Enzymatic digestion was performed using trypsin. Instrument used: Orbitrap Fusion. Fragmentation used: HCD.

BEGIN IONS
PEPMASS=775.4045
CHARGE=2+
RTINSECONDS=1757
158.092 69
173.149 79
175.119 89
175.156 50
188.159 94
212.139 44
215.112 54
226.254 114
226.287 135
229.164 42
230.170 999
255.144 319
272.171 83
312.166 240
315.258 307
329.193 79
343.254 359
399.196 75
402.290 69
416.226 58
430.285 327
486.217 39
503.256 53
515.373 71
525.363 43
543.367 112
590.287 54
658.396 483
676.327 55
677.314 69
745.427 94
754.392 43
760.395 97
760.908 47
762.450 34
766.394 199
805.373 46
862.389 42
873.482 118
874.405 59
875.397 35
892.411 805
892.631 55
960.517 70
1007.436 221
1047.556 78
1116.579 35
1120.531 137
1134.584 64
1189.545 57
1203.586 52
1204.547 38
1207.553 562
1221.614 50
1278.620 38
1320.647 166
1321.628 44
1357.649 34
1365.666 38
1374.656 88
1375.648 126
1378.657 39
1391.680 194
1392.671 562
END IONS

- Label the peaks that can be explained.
  y1-NH3 = 158.092 | y1 = 175.119 | whole tag = 230.170 | y2-NH3 = 255.144 | y2 = 272.171 | y3-NH3 = 312.166 | a1 = 315.258 | y3 = 329.193 | b1 = 343.254 | y4-NH3 = 399.196 | a2 = 402.290 | y4 = 416.226 | b2 = 430.285 | y5 = 503.256 | a3 = 515.373 | b3-H2O = 525.363 | b3 = 543.367 | y6 = 590.287 | b4 = 658.396 | y7 = 677.314 | b5 = 745.427 | prec-H2O++ = 766.394 | y8 = 805.373 | b6 = 873.482 | y9-H2O = 874.405 | y9 = 892.411 | b7 = 960.517 | y10 = 1007.436 | b8 = 1047.556 | b9-H2O = 1116.579 | y11 = 1120.531 | b9 = 1134.584 | y12-H2O = 1189.545 | y12 = 1207.553 | b10 = 1221.614

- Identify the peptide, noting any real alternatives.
  (+229.16)-LSIDSQSSSSGPR
Chance of being right: 99%

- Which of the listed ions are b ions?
  b1, b2, b3, b4, b5, b6, b7, b8, b9 and b10.

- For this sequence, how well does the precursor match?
  theoretical_mz=775.4046; error=-0.1 ppm.

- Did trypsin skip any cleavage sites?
  There are none.